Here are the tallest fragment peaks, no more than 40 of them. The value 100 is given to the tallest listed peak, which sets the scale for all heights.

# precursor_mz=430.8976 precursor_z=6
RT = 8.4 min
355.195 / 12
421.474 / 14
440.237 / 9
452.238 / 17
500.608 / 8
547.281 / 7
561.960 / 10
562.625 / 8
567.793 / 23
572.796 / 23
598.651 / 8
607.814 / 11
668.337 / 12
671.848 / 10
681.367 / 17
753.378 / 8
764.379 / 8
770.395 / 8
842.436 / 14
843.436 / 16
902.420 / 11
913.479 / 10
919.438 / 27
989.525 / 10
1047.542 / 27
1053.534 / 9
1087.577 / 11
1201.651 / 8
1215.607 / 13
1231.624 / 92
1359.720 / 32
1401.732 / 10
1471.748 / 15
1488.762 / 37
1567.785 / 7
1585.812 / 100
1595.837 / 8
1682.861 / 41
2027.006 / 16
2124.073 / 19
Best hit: KAKEPSEKPPEKPSKSERVRGES (0.99)
Molecular formula: C109H186N34O38; Error: -9.6 ppm; Share of listed intensity explained: 69%; Measured neutral mass: 2579.342 Da
Fragment matches: 547.281 y5; 919.438 y8; 1047.542 y9; 567.793 y10++; 1231.624 y11; 1359.720 y12; 1488.762 y13; 1585.812 y14; 1682.861 y15; 2027.006 y18; 2124.073 y19; 770.395 b7; 902.420 y8-NH3; 671.848 y12-NH3++; 1471.748 y13-NH3; 1567.785 y14-H2O; 1053.534 y19-H2O++; 753.378 b7-NH3; 355.195 internal KEP; 452.238 internal EKPP

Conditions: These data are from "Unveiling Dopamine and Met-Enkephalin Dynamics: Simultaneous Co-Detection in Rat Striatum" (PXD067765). The sample material stems from Rattus norvegicus. The sample: material: striatal slice releasate; extract: C18 microbead capture. Protease treatment was omitted before the peptides were measured. Measured on timsTOF Pro 2.